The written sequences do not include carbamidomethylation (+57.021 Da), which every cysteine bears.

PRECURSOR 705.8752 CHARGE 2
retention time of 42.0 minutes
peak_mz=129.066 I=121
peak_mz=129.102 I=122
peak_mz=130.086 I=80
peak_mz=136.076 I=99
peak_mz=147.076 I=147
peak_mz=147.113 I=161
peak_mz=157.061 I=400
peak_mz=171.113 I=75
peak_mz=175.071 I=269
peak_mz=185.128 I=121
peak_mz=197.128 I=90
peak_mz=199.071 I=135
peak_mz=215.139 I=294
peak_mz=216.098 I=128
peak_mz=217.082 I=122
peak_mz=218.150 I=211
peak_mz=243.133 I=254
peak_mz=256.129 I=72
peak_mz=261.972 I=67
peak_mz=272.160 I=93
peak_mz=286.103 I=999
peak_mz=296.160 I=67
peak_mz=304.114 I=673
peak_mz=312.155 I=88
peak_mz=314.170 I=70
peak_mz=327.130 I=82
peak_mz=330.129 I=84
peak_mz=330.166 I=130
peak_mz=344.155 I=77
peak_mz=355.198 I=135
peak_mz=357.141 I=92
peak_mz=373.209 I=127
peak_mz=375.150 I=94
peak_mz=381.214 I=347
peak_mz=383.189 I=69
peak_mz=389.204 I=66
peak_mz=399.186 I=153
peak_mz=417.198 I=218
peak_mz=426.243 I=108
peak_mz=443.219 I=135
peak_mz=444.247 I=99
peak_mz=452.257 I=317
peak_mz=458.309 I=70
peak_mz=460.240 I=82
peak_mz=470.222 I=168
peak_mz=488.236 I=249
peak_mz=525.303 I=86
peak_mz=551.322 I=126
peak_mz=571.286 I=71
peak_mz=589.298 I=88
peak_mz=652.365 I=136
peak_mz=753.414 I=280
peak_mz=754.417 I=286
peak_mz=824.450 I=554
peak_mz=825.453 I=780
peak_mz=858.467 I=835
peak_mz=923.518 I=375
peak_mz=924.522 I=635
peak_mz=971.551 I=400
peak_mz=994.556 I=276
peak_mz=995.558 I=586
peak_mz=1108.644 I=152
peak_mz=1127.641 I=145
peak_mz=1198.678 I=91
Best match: SSELAVATTVAYAK
Est. probability: 0.99
Elemental formula: C62H103N15O22; Theoretical neutral mass: 1409.7402 Da; Mass error: -3.1 ppm; Intensity explained: 56%; Bonds covered: 11 of 13; Measured neutral mass: 1409.736 Da; Order not fixed by the main ion series: V10-A11
Identified fragments: 129.102 is y1-H2O, 130.086 is y1-NH3, 136.076 is imm Y, 147.076 is a2, 147.113 is y1, 157.061 is b2-H2O, 171.113 is internal AV, 175.071 is b2, 185.128 is internal LA, 199.071 is internal SE-H2O, 215.139 is internal EL-CO, 217.082 is internal SE, 218.150 is y2, 243.133 is internal EL, 272.160 is internal VAT, 286.103 is b3-H2O, 296.160 is internal ELA-H2O, 304.114 is b3, 312.155 is internal SEL-H2O, 314.170 is internal ELA, 330.166 is internal SEL, 373.209 is internal VATT, 381.214 is y3, 389.204 is a4, 399.186 is b4-H2O, 417.198 is b4, 460.240 is a5, 470.222 is b5-H2O, 488.236 is b5, 551.322 is y5, 652.365 is y6, 753.414 is y7, 824.450 is y8, 923.518 is y9, 994.556 is y10

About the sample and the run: Proteins were digested with trypsin. The instrument was Q Exactive Plus, and the fragmentation method was HCD.